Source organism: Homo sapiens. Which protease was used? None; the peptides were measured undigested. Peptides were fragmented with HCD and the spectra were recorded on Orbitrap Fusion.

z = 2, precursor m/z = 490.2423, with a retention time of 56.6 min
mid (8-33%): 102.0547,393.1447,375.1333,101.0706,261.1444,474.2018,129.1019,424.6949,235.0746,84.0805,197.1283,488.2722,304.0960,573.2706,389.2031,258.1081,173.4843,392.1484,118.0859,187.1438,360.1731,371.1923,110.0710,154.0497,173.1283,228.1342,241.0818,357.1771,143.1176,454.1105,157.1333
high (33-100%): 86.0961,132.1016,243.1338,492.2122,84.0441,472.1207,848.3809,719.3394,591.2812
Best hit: SM[Oxidation]SAVVQEL
How sure: 99%
Modified residues: oxidation on M2
Elemental formula: C40H70N10O16S
Theoretical neutral mass: 978.4692 Da
Explained intensity: 72%
Bond coverage: 6 of 8
Order taken from the database: S1-M2, S3-A4
Assignments: 86.10: Imm-L/I, 132.10: y1, 243.13: y2-H2O, 492.21: b5, 84.04: Imm-E-H2O, 848.38: b8, 719.34: b7, 591.28: b6, 102.05: Imm-E, 393.14: b4, 375.13: b4-H2O, 101.07: Imm-Q, 261.14: y2, 474.20: b5-H2O, 235.07: b2, 488.27: y4, 304.10: b3-H2O, 573.27: b6-H2O, 389.20: y3, 258.11: b3-CH4SO, 371.19: y3-H2O, 228.13: internal VQ, 357.18: internal VQE